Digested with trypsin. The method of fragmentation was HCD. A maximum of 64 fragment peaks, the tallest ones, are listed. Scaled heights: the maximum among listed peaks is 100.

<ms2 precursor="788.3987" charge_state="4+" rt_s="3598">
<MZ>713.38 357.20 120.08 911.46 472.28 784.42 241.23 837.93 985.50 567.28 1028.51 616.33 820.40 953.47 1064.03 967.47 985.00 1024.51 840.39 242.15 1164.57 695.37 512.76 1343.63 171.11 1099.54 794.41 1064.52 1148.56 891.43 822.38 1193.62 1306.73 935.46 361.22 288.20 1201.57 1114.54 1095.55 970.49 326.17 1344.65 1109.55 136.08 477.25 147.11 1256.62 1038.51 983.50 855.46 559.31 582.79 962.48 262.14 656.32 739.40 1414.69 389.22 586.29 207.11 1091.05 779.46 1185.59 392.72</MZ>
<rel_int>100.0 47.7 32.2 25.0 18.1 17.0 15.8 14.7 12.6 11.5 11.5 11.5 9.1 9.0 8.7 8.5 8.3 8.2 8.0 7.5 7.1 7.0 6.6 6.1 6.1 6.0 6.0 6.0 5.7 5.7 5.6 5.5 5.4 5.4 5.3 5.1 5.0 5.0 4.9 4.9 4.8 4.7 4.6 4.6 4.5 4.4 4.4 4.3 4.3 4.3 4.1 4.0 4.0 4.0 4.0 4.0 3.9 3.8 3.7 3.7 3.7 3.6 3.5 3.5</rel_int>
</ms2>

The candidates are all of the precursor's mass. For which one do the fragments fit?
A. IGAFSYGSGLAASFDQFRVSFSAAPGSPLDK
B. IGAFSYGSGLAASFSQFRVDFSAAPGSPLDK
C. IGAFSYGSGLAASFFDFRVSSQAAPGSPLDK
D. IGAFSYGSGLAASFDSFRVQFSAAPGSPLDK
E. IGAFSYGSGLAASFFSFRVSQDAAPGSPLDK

Option E: IGAFSYGSGLAASFFSFRVSQDAAPGSPLDK.

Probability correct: 99%
Matched peaks:
- imm F, 120.08
- imm Y, 136.08
- y1, 147.11
- b2, 171.11
- b3, 242.15
- y2, 262.14
- int(PLD), 326.17
- y7++, 357.20
- a4, 361.22
- b4, 389.22
- y8++, 392.72
- y4, 472.28
- y5, 559.31
- int(PGSPLD), 567.28
- y6, 616.33
- y7-H2O, 695.37
- y7, 713.38
- y8, 784.42
- y15++, 794.41
- b9-H2O, 822.38
- y16++, 837.93
- b9, 840.39
- y9, 855.46
- y17++, 911.46
- b10-H2O, 935.46
- b10, 953.47
- y10, 970.49
- b19++, 983.50
- y18++, 985.00
- y18++ iso1, 985.50
- b11, 1024.51
- y19++, 1028.51
- y20++, 1064.03
- b21++, 1091.05
- b12, 1095.55
- y21++, 1099.54
- b22++, 1148.56
- b13-H2O, 1164.57
- y12, 1185.59
- y25++, 1256.62